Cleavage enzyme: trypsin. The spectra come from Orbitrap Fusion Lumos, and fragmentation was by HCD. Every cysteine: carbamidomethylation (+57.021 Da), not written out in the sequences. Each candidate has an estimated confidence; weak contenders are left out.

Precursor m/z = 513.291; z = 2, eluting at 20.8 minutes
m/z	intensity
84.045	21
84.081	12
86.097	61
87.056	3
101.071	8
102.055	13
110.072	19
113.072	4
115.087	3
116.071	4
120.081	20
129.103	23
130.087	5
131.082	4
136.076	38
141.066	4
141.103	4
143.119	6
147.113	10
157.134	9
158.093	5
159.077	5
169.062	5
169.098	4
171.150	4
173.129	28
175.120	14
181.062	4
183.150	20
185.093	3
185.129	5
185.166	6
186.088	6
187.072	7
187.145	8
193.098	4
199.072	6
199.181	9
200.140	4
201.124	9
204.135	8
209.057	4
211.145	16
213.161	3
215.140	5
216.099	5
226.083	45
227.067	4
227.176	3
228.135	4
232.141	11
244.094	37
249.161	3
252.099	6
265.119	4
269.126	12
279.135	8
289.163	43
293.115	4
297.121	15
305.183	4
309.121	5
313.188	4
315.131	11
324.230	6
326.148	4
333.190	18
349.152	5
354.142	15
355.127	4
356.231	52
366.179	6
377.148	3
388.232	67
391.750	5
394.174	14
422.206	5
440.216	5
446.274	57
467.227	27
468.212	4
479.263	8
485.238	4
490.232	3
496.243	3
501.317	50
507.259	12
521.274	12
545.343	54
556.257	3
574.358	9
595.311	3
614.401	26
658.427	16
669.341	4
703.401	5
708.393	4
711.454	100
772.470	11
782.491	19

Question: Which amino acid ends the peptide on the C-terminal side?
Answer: R, arginine.

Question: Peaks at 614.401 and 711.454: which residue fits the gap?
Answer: gap=97.053; residue=proline (P); residue mass=97.053

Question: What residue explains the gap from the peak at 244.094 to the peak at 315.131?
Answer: The step is 71.037; alanine (A) has residue mass 71.037 and matches it.

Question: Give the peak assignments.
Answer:
* 175.120 = y1
* 232.141 = y2
* 289.163 = y3
* 388.232 = y4
* 501.317 = y5
* 614.401 = y6
* 711.454 = y7
* 356.231 = y7++
* 782.491 = y8
* 391.750 = y8++
* 244.094 = b2
* 315.131 = b3
* 158.093 = y1-NH3
* 226.083 = b2-H2O
* 227.067 = b2-NH3
* 297.121 = b3-H2O
* 394.174 = b4-H2O
* 507.259 = b5-H2O
* 102.055 = a1
* 216.099 = a2
* 141.103 = internal-AP-CO
* 169.098 = internal-AP
* 183.150 = internal-PL-CO
* 185.166 = internal-IV-CO
* 186.088 = internal-NA
* 199.181 = internal-LI-CO
* 211.145 = internal-PL
* 213.161 = internal-IV
* 227.176 = internal-LI
* 324.230 = internal-PLI
* 84.045 = immonium E-H2O
* 86.097 = immonium L/I
* 87.056 = immonium N

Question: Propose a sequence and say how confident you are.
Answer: ENAPLIVGGR (confidence 0.99)

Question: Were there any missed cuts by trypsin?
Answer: No.

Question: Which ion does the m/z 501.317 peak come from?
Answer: The identity of the m/z 501.317 peak is y5: the last 5 residues (IVGGR), charge 1+.

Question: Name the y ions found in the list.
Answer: y1, y2, y3, y4, y5, y6, y7 and y8.